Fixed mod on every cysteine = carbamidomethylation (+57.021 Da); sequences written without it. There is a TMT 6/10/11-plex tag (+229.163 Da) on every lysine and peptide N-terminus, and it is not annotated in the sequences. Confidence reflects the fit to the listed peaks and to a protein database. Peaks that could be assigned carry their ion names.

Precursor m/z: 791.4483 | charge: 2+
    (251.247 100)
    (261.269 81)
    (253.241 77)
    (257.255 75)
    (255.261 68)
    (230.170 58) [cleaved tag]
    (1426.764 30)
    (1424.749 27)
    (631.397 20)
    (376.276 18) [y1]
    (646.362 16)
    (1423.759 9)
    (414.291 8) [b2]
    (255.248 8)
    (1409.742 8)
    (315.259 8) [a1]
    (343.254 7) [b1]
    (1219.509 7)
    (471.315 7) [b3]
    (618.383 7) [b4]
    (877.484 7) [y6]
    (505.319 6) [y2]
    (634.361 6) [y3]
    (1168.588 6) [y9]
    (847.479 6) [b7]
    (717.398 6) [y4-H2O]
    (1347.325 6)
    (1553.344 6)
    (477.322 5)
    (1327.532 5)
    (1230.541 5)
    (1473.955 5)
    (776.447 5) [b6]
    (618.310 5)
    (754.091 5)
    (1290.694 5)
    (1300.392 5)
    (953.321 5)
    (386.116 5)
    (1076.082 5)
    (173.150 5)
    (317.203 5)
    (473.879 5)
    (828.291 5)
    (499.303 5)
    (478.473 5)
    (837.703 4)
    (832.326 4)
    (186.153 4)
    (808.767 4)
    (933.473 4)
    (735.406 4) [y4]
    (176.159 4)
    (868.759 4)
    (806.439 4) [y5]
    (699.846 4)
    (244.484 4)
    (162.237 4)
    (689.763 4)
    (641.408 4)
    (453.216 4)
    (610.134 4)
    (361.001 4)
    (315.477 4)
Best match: LAGFSAATEEK - 0.90
Mods: only the fixed ones
Chemical formula: C65[13C]8H118N14[15N]2O22
Monoisotopic mass: 1580.8816 Da
Matched intensity: 19%
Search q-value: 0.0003

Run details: The sample was taken from Mytilus galloprovincialis. Sample conditions: run type: fraction series; material: gills; mixed conditions: control, solvent control (acetone) and TDCPP 10 µg/L at 7 and 28 days; extract: high pH reversed-phase peptide fraction; fraction: fraction 5. The peptides come from proteins digested with trypsin. The mass spectrometer used for acquisition was LTQ Orbitrap Elite.